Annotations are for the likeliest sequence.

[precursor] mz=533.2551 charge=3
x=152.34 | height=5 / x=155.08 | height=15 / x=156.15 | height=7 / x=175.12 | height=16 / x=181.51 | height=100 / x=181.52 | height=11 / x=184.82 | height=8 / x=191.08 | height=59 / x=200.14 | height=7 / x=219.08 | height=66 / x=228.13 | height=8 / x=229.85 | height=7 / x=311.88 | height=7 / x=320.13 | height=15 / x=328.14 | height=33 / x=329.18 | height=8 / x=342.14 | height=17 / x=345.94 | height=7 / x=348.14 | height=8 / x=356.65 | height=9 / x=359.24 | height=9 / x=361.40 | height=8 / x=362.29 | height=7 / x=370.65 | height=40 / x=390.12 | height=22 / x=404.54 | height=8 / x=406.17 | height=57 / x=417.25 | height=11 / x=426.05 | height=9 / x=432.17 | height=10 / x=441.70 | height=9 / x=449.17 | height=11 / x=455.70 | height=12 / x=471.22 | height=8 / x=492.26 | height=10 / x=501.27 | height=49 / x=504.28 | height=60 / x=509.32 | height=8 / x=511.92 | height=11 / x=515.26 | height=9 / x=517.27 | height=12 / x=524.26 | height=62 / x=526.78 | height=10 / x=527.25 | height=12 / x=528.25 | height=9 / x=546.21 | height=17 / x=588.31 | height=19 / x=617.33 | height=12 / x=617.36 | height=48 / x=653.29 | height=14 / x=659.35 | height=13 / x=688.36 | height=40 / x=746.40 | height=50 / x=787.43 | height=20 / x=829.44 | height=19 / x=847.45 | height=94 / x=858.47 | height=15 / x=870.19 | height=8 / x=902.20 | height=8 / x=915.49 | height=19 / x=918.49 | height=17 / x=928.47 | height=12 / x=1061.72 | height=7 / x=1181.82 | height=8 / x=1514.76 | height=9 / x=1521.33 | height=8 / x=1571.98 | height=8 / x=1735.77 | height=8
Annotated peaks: 175.12 y1 +R | 359.24 y3 +AL | 617.33 y5 +EE | 688.36 y6 +A | 787.43 y7 +V | 858.47 y8 +A | 915.49 y9 +G | 526.78 y10(2+) +H | 432.17 b3 +C[+57.0215]RD | 546.21 b4 +N | 342.14 b5(2+) +H | 370.65 b6(2+) +G | 406.17 b7(2+) +A | 455.70 b8(2+) +V | 527.25 precursor-H2O(3+) | 228.13 int(GAV)
Putative peptide: C[+57.0215]RDNHGAVAEEALR (very strong)
Modifications: carbamidomethylation on C1
Formula: C63H104N24O23S
Intensity explained: 23%
Cleavages seen: 9 of 13
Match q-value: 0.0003
Order taken from the database: C1-D3, A12-L13

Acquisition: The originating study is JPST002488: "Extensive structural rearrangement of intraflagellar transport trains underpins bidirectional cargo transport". In terms of species, the sample is from Chlamydomonas reinhardtii. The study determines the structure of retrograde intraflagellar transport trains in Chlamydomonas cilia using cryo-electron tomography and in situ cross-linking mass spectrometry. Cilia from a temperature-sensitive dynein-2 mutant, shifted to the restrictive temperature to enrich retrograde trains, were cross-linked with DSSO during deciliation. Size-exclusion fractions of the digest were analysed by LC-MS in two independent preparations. Recorded for this sample: strain: CC-4422 (dhc1b-3, mt+); genotype: dhc1b-3 temperature-sensitive dynein-2 heavy chain mutant; material: cilia; treatment: 34 °C for 10 hours, in situ DSSO cross-linking; medium: Tris-acetate-phosphate (TAP); extract: DSSO cross-linked peptides, size exclusion chromatography fraction; fraction: SEC B12. Proteolytic enzyme: trypsin. These spectra were measured on Orbitrap Eclipse.